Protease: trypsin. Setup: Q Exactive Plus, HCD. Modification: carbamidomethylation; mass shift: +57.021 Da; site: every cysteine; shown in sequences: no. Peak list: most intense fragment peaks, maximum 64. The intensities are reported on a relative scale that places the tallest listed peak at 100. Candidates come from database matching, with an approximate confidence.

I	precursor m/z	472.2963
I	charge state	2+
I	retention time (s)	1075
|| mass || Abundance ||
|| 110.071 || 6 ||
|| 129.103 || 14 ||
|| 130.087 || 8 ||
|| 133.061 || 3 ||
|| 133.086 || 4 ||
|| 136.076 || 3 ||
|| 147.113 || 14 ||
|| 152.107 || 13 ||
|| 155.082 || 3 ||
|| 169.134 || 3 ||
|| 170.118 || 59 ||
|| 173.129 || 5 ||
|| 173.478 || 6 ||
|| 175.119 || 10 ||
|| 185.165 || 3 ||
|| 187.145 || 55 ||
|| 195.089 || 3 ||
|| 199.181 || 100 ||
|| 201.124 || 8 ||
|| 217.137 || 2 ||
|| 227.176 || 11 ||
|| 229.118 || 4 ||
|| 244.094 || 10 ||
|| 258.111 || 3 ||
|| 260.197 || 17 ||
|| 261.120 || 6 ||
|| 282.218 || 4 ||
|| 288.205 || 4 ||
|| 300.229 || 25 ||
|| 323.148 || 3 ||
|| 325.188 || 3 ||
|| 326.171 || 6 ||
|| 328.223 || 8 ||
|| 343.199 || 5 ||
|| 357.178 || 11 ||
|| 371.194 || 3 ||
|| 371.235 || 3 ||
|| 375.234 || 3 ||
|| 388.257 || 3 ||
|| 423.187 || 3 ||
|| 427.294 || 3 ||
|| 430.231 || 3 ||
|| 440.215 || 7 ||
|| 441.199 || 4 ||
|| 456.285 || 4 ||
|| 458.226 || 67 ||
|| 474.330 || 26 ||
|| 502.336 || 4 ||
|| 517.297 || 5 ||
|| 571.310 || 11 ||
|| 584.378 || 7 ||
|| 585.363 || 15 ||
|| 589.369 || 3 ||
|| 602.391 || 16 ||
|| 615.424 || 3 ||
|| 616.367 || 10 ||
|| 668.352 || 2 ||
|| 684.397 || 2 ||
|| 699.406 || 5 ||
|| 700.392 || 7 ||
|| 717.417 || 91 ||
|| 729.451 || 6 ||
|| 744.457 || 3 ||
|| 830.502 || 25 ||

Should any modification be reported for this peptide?
Yes. To report: hydroxyisobutyrylation on K5.

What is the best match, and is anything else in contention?
- LIDQK(hib)LK | 85%
- LLDQK(hib)IK | 5%
These differ only by I and L, which have the same mass.

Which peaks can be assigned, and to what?
y(1)-H2O+ 129.103; y(1)-NH3+ 130.087; y(1)+ 147.113; a(2)+ 199.181; int ID-CO 201.124; b(2)+ 227.176; int ID 229.118; int DQ 244.094; y(2)+ 260.197; int K(hib)L-CO 300.229; int K(hib)L 328.223; int QK(hib) 343.199; int IDQ 357.178; int QK(hib)L 456.285; int DQK(hib) 458.226; y(3)+ 474.330; int IDQK(hib) 571.310; y(4)-H2O+ 584.378; y(4)-NH3+ 585.363; y(4)+ 602.391; b(5)+ 684.397; y(5)-H2O+ 699.406; y(5)-NH3+ 700.392; y(5)+ 717.417; y(6)+ 830.502